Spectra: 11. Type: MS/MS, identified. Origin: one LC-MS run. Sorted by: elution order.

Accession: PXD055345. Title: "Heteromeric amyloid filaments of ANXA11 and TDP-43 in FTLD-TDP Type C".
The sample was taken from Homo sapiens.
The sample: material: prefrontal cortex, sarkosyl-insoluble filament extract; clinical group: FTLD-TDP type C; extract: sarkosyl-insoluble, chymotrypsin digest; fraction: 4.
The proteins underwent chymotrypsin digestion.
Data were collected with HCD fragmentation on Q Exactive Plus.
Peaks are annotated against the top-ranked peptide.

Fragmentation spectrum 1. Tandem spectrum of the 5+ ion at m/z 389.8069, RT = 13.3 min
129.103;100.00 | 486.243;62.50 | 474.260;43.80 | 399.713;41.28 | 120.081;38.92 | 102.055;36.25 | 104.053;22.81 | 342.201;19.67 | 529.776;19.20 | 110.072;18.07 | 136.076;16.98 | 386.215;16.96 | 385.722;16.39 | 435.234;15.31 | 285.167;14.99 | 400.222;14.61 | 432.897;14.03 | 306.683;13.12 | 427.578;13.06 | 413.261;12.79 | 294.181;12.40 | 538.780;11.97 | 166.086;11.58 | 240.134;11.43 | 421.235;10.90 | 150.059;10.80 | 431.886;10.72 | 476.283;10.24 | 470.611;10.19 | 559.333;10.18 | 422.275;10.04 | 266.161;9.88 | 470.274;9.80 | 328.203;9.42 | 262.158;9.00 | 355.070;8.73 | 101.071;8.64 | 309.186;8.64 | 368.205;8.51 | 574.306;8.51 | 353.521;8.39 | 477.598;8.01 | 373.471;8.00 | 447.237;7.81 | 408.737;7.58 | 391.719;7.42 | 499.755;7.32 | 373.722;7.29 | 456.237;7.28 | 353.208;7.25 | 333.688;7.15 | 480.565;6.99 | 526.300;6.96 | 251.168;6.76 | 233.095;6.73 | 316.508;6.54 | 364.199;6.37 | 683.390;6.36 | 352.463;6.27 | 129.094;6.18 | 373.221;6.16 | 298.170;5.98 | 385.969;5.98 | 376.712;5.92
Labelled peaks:
- y7++, 474.260
- b7++, 399.713
- imm F, 120.081
- imm E, 102.055
- imm M, 104.053
- b6++, 342.201
- y8-H2O++, 529.776
- imm H, 110.072
- b8++, 435.234
- b2+, 285.167
- y6-NH3++, 400.222
- b5++, 306.683
- b3+, 413.261
- y2+, 294.181
- y8++, 538.780
- y1+, 166.086
- y4+, 559.333
- y3+, 422.275
- int(KH), 266.161
- b4-H2O++, 262.158
- imm Q, 101.071
- y9++, 574.306
- y6++, 408.737
- b9++, 499.755
- b6-NH3++, 333.688
- y7+++, 316.508
- b6+, 683.390
- b5-NH3++, 298.170
Proposed peptide: RQKQAADAEMEKHKKF
Posterior probability: 0.99
Also possible: none

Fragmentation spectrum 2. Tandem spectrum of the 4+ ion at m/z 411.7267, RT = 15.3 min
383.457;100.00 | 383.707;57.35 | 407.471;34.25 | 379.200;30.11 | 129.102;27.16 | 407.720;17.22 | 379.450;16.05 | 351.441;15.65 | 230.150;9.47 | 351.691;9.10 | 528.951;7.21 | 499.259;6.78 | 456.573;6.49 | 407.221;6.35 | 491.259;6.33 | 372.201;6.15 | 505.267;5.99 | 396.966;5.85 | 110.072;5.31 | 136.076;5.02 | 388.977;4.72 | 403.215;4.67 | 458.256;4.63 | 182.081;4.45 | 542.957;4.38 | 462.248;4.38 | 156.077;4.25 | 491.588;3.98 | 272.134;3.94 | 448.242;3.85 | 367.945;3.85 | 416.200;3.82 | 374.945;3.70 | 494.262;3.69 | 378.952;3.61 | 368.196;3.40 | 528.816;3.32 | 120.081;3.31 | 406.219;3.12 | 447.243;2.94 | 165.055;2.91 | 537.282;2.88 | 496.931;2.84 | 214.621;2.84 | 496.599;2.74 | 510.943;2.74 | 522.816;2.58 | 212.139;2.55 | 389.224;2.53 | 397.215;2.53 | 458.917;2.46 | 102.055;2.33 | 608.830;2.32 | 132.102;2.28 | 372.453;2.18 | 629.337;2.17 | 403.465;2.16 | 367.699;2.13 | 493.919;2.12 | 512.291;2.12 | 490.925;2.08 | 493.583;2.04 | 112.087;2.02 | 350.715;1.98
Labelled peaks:
- prec-NH3++++, 407.471
- prec-NH3++++ 13C, 407.720
- prec-H2O++++, 407.221
- y10+++, 458.256
- b10+++, 462.248
- b2+, 272.134
- b6++, 416.200
- y8++, 528.816
- y9+++, 406.219
- y11+++ 13C, 496.931
- b3++, 214.621
- y11+++, 496.599
- y9++, 608.830
- y1+, 132.102
- imm R-NH3, 112.087
Proposed peptide: RDRC(cam)KDRIQRQL
Posterior probability: 0.90
Also possible: none

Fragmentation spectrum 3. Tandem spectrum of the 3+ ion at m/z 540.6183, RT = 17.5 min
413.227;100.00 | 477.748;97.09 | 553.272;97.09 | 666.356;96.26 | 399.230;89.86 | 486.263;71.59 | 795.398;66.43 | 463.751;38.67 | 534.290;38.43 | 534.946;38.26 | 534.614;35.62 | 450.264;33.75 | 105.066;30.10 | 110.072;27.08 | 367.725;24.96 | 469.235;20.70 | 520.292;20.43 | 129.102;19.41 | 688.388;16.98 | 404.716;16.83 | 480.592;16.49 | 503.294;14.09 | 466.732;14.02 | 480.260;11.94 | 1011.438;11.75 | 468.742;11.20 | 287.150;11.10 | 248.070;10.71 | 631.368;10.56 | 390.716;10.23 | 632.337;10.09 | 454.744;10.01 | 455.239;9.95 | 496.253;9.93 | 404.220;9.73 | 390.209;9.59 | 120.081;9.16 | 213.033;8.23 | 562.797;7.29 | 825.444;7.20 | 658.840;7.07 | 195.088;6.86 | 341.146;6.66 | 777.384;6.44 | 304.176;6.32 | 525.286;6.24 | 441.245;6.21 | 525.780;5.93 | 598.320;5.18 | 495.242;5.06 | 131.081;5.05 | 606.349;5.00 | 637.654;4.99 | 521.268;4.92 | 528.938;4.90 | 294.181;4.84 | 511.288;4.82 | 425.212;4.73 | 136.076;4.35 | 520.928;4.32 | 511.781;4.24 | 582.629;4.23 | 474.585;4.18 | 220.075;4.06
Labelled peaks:
- b7++, 413.227
- b8++, 477.748
- y5+, 553.272
- y6+, 666.356
- y7+, 795.398
- b9++, 534.290
- prec-NH3+++, 534.946
- prec-H2O+++, 534.614
- imm H, 110.072
- b8-NH3++, 469.235
- b6+, 688.388
- b7-NH3++, 404.716
- y8++, 466.732
- b8-H2O++, 468.742
- b2-NH3+, 287.150
- b5+, 631.368
- y4+, 496.253
- b7-H2O++, 404.220
- imm F, 120.081
- b10++, 562.797
- b7+, 825.444
- y12++, 658.840
- int(GH), 195.088
- y7-H2O+, 777.384
- b2+, 304.176
- b9-H2O++, 525.286
- b9-NH3++, 525.780
- b11++, 598.320
- y9++, 495.242
- y3+, 425.212
- imm Y, 136.076
Proposed peptide: FRKAQGHELGASRY
Posterior probability: 0.99
Also possible: none

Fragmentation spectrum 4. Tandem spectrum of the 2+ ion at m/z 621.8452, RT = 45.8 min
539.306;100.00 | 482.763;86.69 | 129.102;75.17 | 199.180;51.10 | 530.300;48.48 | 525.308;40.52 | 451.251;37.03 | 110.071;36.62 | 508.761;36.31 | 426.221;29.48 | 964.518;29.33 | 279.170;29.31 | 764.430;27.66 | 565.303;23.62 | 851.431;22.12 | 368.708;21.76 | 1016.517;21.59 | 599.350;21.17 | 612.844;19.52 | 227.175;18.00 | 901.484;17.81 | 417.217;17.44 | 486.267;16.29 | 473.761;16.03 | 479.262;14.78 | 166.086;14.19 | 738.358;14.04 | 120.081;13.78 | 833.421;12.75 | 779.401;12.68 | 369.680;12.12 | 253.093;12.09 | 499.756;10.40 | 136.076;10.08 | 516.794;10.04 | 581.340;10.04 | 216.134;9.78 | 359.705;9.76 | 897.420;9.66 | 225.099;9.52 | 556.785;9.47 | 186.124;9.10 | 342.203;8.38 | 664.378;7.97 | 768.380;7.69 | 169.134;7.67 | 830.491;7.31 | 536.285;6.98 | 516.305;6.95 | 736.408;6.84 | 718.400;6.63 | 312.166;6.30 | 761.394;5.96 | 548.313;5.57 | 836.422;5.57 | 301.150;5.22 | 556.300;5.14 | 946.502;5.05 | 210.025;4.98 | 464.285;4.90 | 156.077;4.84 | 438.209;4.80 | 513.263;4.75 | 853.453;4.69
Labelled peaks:
- b10++, 539.306
- b9++, 482.763
- a2+, 199.180
- b10-H2O++, 530.300
- y8++, 451.251
- imm H, 110.071
- y9++, 508.761
- b9+, 964.518
- y2+, 279.170
- y7+, 764.430
- y10++, 565.303
- y9+, 1016.517
- prec-H2O++, 612.844
- b2+, 227.175
- y8+, 901.484
- b9-H2O++, 473.761
- b4+, 479.262
- y1+, 166.086
- imm F, 120.081
- b7+, 779.401
- int(DH), 253.093
- y9-H2O++, 499.756
- int(DH-CO), 225.099
- y10-NH3++, 556.785
- int(GK), 186.124
- b3+, 342.203
- b6+, 664.378
- b5+, 536.285
- b7-H2O+, 761.394
- b8+, 836.422
- int(GKD), 301.150
- y10-H2O++, 556.300
- b9-H2O+, 946.502
- y4+, 464.285
- int(DHGK), 438.209
Proposed peptide: ILDHGKDGKIF
Posterior probability: 0.99
Also possible: none

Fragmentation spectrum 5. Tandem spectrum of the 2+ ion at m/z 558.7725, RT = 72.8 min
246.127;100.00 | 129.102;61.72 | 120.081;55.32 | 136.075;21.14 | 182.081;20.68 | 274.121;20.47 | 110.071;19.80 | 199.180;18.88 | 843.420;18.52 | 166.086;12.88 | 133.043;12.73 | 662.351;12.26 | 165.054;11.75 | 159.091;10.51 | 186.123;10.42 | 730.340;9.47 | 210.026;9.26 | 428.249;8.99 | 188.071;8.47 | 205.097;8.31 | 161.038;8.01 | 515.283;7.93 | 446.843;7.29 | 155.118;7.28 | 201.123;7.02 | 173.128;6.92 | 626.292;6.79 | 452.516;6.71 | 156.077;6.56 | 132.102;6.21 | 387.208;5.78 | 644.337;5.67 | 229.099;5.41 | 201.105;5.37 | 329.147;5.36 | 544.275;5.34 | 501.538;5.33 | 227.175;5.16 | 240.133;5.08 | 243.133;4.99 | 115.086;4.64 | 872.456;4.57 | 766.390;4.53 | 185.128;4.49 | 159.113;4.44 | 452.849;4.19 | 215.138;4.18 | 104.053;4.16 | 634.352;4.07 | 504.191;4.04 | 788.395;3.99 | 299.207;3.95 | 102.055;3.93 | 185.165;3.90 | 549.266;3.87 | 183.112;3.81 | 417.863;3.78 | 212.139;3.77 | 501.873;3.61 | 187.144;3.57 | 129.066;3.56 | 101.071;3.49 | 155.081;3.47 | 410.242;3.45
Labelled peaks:
- a2+, 246.127
- imm F, 120.081
- imm Y, 136.075
- y1+, 182.081
- b2+, 274.121
- int(IL-CO), 199.180
- y7+, 843.420
- a1+, 133.043
- int(GK), 186.123
- y6+, 730.340
- int(LGKE), 428.249
- b3+, 387.208
- y2+, 329.147
- int(IL), 227.175
- b7+, 788.395
- int(LGK), 299.207
- imm E, 102.055
Proposed peptide: C(cam)ILGKESFY
Posterior probability: 0.98
Also possible: none

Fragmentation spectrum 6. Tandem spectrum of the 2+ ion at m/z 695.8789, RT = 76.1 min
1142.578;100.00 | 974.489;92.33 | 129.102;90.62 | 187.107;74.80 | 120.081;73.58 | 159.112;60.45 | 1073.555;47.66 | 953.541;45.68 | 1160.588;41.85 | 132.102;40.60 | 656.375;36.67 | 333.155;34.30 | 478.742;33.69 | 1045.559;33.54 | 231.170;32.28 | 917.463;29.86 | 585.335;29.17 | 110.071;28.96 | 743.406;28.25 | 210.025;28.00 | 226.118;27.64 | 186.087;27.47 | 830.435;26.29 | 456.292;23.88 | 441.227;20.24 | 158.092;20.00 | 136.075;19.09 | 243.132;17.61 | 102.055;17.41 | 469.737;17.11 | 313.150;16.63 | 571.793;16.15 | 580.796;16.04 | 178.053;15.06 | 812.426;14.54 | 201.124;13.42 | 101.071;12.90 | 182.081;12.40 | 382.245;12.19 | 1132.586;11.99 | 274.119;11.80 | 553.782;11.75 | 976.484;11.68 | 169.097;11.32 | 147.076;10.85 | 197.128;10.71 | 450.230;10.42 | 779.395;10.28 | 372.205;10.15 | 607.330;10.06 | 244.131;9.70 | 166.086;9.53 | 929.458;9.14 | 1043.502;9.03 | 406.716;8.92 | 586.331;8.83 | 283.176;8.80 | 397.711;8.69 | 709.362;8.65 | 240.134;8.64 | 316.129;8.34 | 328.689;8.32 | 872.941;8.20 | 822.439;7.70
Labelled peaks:
- b12-H2O+, 1142.578
- b10+, 974.489
- int(VS), 187.107
- int(VS-CO), 159.112
- b11+, 1073.555
- b12+, 1160.588
- y1+, 132.102
- b6+, 656.375
- b10-H2O++, 478.742
- a11+, 1045.559
- y2+, 231.170
- b9+, 917.463
- b5+, 585.335
- b7+, 743.406
- b8+, 830.435
- b4+, 456.292
- imm E, 102.055
- b12-H2O++, 571.793
- b12++, 580.796
- b8-H2O+, 812.426
- int(SL), 201.124
- a12+, 1132.586
- int(VS-H2O), 169.097
- b9-H2O++, 450.230
- b7++, 372.205
- b8-H2O++, 406.716
Proposed peptide: RSLVEASSSGVSVL
Posterior probability: 0.99
Also possible: none

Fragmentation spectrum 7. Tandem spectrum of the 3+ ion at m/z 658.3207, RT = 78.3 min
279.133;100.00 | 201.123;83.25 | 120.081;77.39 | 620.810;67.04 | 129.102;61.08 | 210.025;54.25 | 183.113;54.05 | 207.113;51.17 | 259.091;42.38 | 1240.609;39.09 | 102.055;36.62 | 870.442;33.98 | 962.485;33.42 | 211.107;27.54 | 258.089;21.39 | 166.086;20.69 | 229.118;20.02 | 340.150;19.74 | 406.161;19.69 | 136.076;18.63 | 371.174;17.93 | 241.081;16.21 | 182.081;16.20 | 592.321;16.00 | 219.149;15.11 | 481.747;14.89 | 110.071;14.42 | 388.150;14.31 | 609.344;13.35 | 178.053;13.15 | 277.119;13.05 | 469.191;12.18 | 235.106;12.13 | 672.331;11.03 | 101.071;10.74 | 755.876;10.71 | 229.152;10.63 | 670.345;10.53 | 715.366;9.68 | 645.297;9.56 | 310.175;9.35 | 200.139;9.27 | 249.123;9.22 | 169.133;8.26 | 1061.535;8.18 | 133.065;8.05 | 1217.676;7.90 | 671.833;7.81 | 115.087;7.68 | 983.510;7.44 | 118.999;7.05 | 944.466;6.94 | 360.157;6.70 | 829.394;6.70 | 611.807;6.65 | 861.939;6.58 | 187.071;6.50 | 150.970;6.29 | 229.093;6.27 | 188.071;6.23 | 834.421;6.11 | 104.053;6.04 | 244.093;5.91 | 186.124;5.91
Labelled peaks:
- y2+, 279.133
- a2+, 201.123
- imm F, 120.081
- y10++, 620.810
- int(EE), 259.091
- y10+, 1240.609
- a1+, 102.055
- y7+, 870.442
- b2-H2O+, 211.107
- int(PC(cam)), 258.089
- b2+, 229.118
- b3-H2O+, 340.150
- int(EEF), 406.161
- imm Y, 136.076
- int(PC(cam)I), 371.174
- int(EE-H2O), 241.081
- y1+, 182.081
- int(PKHTQ), 592.321
- imm H, 110.071
- int(EEF-H2O), 388.150
- int(EF), 277.119
- b4-H2O+, 469.191
- imm Q, 101.071
- y11++, 670.345
- y5+, 645.297
- int(EF-CO), 249.123
- y10-H2O++, 611.807
Proposed peptide: EVEEFVPC(cam)IPKHTQPY
Posterior probability: 0.90
Also possible: none

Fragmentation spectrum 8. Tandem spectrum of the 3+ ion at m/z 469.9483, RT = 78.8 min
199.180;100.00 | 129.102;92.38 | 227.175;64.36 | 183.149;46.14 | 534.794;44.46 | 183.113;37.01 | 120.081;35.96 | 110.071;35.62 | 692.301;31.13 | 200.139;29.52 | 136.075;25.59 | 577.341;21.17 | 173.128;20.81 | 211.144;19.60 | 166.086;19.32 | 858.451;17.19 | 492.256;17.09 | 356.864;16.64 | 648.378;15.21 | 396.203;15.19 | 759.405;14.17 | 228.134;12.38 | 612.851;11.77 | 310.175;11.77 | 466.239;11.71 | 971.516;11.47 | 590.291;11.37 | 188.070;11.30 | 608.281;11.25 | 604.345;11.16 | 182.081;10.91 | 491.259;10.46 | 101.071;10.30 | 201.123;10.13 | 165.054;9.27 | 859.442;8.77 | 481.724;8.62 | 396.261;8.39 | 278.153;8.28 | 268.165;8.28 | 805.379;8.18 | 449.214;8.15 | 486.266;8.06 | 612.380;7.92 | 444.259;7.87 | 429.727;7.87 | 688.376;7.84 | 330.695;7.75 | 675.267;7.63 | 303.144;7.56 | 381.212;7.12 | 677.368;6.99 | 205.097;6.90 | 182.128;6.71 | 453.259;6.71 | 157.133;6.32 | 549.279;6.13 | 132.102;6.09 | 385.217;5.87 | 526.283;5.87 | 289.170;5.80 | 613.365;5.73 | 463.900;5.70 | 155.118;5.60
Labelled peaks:
- a2+, 199.180
- b2+, 227.175
- y10++, 534.794
- imm H, 110.071
- imm Y, 136.075
- y8+, 858.451
- int(PLGSH), 492.256
- y10+++, 356.864
- y2+, 310.175
- y1+, 182.081
- int(PVAK), 396.261
- int(PLG), 268.165
- y9++, 486.266
- y8++, 429.727
- y3+, 381.212
- y10-NH3++, 526.283
- y5++, 289.170
Proposed peptide: LIIPLGSHPVAKY
Posterior probability: 0.99
Also possible: none

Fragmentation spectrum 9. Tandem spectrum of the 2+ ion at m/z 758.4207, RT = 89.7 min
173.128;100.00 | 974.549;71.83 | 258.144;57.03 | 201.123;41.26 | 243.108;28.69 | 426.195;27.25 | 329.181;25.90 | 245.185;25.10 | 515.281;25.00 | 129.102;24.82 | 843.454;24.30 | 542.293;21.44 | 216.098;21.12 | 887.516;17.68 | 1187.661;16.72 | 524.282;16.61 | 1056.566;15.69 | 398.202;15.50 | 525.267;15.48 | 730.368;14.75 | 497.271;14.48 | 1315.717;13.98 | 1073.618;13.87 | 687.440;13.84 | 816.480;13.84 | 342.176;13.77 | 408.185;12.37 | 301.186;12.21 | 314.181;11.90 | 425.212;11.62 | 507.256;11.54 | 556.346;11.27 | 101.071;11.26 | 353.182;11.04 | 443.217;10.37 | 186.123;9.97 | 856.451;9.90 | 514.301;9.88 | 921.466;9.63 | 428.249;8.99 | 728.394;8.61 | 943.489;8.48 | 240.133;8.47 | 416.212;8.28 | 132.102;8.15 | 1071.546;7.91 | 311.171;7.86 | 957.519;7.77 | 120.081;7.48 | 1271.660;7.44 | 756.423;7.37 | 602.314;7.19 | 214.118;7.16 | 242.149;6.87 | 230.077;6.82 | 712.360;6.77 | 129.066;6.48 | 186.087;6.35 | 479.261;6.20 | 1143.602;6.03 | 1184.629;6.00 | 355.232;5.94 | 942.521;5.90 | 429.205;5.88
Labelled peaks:
- a2+, 173.128
- y9+, 974.549
- b3+, 258.144
- b2+, 201.123
- int(GAN), 243.108
- b5-NH3+, 426.195
- b4+, 329.181
- y2+, 245.185
- b6+, 542.293
- int(SQ), 216.098
- y8+, 887.516
- y11+, 1187.661
- b6-H2O+, 524.282
- b11+, 1056.566
- b6-NH3+, 525.267
- y13+, 1315.717
- y10+, 1073.618
- y6+, 687.440
- y7+, 816.480
- int(GANV), 342.176
- a4+, 301.186
- b5-H2O+, 425.212
- imm Q, 101.071
- int(NV-CO), 186.123
- a6+, 514.301
- int(AEKV), 428.249
- b3-H2O+, 240.133
- int(SAEK), 416.212
- y1+, 132.102
- b4-H2O+, 311.171
- y9-NH3+, 957.519
- b13+, 1271.660
- int(NV), 214.118
- int(QL), 242.149
- int(GA), 129.066
- int(AN), 186.087
- b12+, 1143.602
- y3-H2O+, 355.232
Proposed peptide: SIGANVSAEKVSQLL
Posterior probability: 0.99
Also possible: none

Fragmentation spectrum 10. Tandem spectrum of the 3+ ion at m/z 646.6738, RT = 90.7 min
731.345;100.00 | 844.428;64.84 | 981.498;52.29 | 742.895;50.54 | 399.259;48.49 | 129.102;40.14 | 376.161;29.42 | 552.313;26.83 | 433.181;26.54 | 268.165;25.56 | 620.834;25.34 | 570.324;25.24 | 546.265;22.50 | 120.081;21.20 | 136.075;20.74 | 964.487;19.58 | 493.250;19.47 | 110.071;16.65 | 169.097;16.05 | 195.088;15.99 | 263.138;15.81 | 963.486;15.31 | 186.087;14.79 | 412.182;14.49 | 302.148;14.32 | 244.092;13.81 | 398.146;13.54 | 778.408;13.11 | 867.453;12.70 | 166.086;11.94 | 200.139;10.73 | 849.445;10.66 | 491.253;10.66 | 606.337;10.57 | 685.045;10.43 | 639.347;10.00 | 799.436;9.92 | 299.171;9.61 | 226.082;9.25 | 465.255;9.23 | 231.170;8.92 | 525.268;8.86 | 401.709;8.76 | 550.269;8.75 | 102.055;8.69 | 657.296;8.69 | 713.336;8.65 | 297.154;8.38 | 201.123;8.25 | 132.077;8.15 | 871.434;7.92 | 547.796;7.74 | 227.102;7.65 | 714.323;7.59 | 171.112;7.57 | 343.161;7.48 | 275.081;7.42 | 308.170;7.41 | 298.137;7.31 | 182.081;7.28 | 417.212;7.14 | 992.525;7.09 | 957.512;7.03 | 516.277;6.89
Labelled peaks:
- y7+, 731.345
- y8+, 844.428
- b9+, 981.498
- y3+, 376.161
- b5-H2O+, 552.313
- y4+, 433.181
- b5+, 570.324
- y5+, 546.265
- imm Y, 136.075
- imm H, 110.071
- int(GH), 195.088
- b9-H2O+, 963.486
- int(AN), 186.087
- int(PEAN), 412.182
- b2+, 244.092
- b7-H2O+, 778.408
- b8+, 867.453
- b8-H2O+, 849.445
- b9++, 491.253
- int(ANI), 299.171
- b2-H2O+, 226.082
- int(PEANI), 525.268
- a1+, 102.055
- y6-NH3+, 657.296
- b10++, 547.796
- int(PE), 227.102
- y7-NH3+, 714.323
- int(LG), 171.112
- b3+, 343.161
- int(IGH), 308.170
- int(PEA), 298.137
- y1+, 182.081
- y9+, 957.512
Proposed peptide: ENVKVPEANILGQIGHGY
Posterior probability: 0.99
Also possible: none

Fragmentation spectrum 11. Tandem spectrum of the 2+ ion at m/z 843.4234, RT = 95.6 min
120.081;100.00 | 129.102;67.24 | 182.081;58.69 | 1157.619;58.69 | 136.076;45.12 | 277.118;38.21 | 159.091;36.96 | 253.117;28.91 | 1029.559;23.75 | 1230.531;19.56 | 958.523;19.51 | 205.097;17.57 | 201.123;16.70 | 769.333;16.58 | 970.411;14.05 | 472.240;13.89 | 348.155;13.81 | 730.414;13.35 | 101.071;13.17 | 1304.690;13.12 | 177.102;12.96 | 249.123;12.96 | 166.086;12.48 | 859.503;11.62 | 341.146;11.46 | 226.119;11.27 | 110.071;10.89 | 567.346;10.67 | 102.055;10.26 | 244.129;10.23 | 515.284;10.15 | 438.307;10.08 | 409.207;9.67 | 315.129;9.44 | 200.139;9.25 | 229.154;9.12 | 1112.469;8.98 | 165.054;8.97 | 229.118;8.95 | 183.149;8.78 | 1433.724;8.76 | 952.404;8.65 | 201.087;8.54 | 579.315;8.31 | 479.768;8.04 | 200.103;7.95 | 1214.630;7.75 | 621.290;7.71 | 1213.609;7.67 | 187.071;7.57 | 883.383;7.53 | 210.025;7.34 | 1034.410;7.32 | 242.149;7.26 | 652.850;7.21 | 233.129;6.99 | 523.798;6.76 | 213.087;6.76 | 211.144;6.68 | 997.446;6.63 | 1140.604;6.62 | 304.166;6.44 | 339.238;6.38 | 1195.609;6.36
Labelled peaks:
- imm F, 120.081
- y1+, 182.081
- b10+, 1157.619
- imm Y, 136.076
- int(FE), 277.118
- y2+, 253.117
- b9+, 1029.559
- y10-H2O+, 1230.531
- b8+, 958.523
- int(VE-CO), 201.123
- int(FEA), 348.155
- b6+, 730.414
- imm Q, 101.071
- b11+, 1304.690
- int(FE-CO), 249.123
- b5+, 567.346
- imm E, 102.055
- b9++, 515.284
- b4+, 438.307
- int(DAQ), 315.129
- int(VE), 229.118
- int(PI-CO), 183.149
- b12+, 1433.724
- int(EA), 201.087
- b10++, 579.315
- b8++, 479.768
- int(AQ), 200.103
- int(DA), 187.071
- b11++, 652.850
- int(PI), 211.144
- b10-NH3+, 1140.604
- b3+, 339.238
Proposed peptide: KPIVEYIDAQFEAY
Posterior probability: 0.99
Also possible: none